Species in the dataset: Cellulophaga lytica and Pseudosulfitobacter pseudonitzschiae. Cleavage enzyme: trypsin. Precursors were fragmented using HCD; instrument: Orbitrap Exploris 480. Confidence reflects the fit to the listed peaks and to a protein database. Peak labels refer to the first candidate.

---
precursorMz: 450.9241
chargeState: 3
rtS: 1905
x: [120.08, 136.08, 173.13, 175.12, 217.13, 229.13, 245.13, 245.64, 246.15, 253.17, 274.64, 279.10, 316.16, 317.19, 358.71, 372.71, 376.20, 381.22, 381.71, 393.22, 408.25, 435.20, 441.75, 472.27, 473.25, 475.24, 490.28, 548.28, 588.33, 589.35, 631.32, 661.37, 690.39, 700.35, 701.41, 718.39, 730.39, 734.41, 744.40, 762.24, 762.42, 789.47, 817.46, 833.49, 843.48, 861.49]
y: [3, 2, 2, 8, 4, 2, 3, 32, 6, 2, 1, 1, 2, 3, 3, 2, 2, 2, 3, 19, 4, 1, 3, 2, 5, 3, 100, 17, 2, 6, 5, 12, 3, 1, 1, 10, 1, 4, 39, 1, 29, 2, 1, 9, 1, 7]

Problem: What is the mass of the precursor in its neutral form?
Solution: Taking the proton mass 1.00728 off the m/z and then multiplying by 3 gives 1349.750 Da.

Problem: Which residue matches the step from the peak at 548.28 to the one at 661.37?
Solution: The step is 113.09; leucine or isoleucine (L/I) has residue mass 113.08 and matches it.

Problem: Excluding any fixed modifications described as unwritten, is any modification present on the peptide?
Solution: The answer is no.

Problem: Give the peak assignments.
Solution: 120.08 -> imm. F; 136.08 -> imm. Y; 175.12 -> y1; 217.13 -> b3^2+; 229.13 -> y2-17; 245.13 -> internal PF; 245.64 -> y4^2+; 253.17 -> b2-17; 274.64 -> b4^2+; 279.10 -> internal YD; 316.16 -> internal PFA; 372.71 -> b6-18^2+; 376.20 -> y3-17; 381.71 -> b6^2+; 393.22 -> y3; 435.20 -> internal RYD; 472.27 -> y4-18; 473.25 -> y4-17; 490.28 -> y4; 548.28 -> b4; 589.35 -> y5; 661.37 -> b5; 690.39 -> y6; 744.40 -> b6-18; 762.42 -> b6; 833.49 -> a7; 843.48 -> b7-18; 861.49 -> b7

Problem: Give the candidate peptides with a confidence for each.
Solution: {"LRYDLTVPFAR": "confident, 99%"}

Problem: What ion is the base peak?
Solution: m/z 490.28 is labelled y4, which refers to the last 4 residues (PFAR), charge 1+.

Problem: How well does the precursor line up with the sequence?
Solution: The expected m/z is 450.9225, making the error +3.6 ppm.

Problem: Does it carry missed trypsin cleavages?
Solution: 1, C-terminal to R2.